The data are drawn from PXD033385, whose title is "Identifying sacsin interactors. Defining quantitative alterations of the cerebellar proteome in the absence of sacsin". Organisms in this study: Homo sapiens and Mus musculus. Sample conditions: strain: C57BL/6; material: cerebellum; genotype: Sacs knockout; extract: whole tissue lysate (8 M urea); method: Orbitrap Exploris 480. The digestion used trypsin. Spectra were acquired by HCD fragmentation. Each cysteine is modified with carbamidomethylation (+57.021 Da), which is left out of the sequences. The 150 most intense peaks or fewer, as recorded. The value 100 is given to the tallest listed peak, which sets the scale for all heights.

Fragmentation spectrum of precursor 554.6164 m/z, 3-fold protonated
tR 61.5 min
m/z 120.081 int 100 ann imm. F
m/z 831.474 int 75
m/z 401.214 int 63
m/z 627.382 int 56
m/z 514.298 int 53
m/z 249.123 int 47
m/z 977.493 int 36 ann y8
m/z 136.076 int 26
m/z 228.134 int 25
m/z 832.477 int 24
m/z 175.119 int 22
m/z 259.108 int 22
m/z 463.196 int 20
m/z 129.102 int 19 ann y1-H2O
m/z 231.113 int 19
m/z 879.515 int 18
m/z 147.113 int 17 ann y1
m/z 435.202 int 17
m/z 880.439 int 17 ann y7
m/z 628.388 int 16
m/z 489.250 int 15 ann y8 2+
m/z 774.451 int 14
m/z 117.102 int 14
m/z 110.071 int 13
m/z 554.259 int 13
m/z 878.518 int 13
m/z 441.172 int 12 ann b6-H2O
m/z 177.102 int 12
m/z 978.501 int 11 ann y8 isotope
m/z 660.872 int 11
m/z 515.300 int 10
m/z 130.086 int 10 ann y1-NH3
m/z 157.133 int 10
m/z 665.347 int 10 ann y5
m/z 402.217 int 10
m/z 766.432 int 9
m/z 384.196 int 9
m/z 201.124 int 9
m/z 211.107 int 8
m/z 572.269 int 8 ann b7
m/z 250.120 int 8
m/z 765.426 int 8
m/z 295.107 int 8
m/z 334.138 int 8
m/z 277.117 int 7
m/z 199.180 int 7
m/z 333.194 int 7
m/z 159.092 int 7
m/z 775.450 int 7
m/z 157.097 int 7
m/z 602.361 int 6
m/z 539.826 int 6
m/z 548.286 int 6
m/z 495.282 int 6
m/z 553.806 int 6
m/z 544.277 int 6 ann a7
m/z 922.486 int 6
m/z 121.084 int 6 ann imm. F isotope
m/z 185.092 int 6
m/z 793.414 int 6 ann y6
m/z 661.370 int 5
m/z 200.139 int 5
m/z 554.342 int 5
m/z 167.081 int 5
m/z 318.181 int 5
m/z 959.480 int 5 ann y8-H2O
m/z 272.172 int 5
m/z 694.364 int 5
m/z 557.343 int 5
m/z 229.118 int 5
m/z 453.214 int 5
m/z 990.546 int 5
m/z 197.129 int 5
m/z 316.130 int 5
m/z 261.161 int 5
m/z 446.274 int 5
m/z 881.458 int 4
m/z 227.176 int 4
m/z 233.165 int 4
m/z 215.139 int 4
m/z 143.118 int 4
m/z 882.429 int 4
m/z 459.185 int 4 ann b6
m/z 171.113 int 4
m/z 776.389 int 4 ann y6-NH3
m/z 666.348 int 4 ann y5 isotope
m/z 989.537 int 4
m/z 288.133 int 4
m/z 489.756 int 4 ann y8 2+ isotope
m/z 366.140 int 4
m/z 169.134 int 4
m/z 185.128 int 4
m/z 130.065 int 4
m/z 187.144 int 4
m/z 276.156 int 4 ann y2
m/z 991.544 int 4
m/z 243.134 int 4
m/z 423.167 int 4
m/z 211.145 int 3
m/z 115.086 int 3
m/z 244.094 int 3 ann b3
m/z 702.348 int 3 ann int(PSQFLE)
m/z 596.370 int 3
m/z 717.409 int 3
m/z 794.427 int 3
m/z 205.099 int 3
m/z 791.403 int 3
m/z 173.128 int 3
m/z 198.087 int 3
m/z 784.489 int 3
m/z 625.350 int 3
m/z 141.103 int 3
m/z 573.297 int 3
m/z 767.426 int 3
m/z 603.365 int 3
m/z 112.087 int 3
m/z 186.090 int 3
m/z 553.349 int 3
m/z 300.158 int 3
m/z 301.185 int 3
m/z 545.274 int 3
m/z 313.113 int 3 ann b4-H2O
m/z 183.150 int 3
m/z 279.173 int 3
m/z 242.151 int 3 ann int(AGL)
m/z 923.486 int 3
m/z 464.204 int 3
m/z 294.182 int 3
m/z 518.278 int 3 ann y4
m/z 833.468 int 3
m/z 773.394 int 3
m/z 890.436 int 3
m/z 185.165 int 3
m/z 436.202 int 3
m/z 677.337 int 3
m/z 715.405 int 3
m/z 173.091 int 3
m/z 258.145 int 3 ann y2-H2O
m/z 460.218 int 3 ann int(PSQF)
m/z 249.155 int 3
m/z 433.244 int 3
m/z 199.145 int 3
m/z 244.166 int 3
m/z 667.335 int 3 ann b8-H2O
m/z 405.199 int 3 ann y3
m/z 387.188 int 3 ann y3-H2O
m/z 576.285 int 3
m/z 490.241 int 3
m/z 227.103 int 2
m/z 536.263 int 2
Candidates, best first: {"EGGSAGLIPSQFLEEK": "99%"}
Mods: none
Calculated monoisotopic mass: 1660.8308 Da
Share of listed intensity explained: 24%
Bonds covered: 11 of 15
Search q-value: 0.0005